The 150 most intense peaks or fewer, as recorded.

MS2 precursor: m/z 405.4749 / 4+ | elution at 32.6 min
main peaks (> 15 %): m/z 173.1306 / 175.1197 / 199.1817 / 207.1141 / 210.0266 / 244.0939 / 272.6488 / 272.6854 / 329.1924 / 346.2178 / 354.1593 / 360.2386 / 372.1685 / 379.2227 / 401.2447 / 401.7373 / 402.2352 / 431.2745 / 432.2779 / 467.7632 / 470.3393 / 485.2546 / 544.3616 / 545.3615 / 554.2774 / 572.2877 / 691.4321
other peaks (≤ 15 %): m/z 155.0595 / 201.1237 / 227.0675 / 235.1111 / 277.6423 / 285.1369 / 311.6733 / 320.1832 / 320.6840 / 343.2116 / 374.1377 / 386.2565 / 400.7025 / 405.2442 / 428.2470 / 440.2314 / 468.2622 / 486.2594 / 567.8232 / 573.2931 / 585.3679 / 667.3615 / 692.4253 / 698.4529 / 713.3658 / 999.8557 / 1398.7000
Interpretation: SFHLSLDQFLAK[Carbamidomethyl]R
Probability correct: 0.90
Not ruled out: n/a
Mods: carbamidomethylation on K12; Formula: C74H115N21O20; Calculated mass: 1617.8627 Da; Mass error: +4.8 ppm; Matched intensity: 73%; Backbone bonds with an ion: 11 of 12; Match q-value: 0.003; Organism: Methylocapsa palsarum; Observed mass: 1617.870 Da; Stretches of unproven order: S1-F2
Assigned peaks: [(173.1306, "internal LS-CO"), (175.1197, "y1"), (201.1237, "internal LS"), (207.1141, "a2"), (235.1111, "b2"), (244.0939, "internal DQ"), (272.6854, "y4²⁺"), (277.6423, "b5-H2O²⁺"), (285.1369, "internal FH"), (343.2116, "y2-NH3"), (346.2178, "y5²⁺"), (354.1593, "b3-H2O"), (360.2386, "y2"), (372.1685, "b3"), (400.7025, "b7²⁺"), (401.7373, "y6-NH3²⁺"), (402.2352, "y6-NH3²⁺ iso1"), (431.2745, "y3"), (432.2779, "y3 iso1"), (467.7632, "y7²⁺"), (468.2622, "y7²⁺ iso1"), (485.2546, "b4"), (486.2594, "b4 iso1"), (544.3616, "y4"), (545.3615, "y4 iso1"), (554.2774, "b5-H2O"), (567.8232, "y9²⁺"), (572.2877, "b5"), (573.2931, "b5 iso1"), (667.3615, "b6-H2O"), (691.4321, "y5")]

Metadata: Organisms in this study: Methylocystis rosea SV97 and Methylocapsa palsarum. The study asks how atmospheric methane-oxidizing bacteria adjust their proteome to grow on air. Filter cultures of three strains (Methylocapsa gorgona MG08, Methylocystis rosea SV97, Methylocapsa palsarum NE2) were grown on air (~1.9 p.p.m.v. CH4) for seven months or on ~1000 p.p.m.v. CH4 in air for two weeks. Their proteomes were compared by label-free LC-MS/MS. The sample: strain: MG08; material: cells from filter culture. The proteins were cleaved with trypsin. The peptide ions were fragmented by HCD; the mass spectrometer was Orbitrap Exploris 480.